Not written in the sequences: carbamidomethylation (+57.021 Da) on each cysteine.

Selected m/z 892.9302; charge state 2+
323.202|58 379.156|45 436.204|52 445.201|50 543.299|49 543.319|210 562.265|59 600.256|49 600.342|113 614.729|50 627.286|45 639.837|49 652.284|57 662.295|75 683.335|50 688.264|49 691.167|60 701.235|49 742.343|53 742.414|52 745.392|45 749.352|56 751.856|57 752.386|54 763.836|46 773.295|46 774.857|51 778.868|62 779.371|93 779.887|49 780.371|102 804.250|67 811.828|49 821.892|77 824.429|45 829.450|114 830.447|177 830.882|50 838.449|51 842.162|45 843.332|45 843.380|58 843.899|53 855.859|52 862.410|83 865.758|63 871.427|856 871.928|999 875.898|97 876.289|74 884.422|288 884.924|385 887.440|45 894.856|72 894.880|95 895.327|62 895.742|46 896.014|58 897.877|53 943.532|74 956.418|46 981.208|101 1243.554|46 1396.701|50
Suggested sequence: GK(+43.01)CTTDHISAAGPWLK - 0.30; else (+43.01)-GKCTTDHISAAGPWLK - 0.10
Same sequence; the site is what is uncertain.
Identified fragments for the first candidate:
543.319 y4
600.342 y5
742.414 y7
829.450 y8
1396.701 y13
778.868 y14²⁺
843.332 b7
956.418 b8
688.264 b6-H2O
884.422 parent-NH3²⁺
779.371 y14²⁺ M+1
884.924 parent-NH3²⁺ M+1

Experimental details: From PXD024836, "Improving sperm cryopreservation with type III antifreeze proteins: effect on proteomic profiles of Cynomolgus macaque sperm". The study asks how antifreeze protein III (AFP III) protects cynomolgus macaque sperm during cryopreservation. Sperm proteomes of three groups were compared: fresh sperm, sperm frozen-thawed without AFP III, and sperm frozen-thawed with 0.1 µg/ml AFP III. Experimental condition: organism: Macaca fascicularis; material: sperm. The enzyme used for digestion was trypsin. The instrument in this experiment was timsTOF Pro.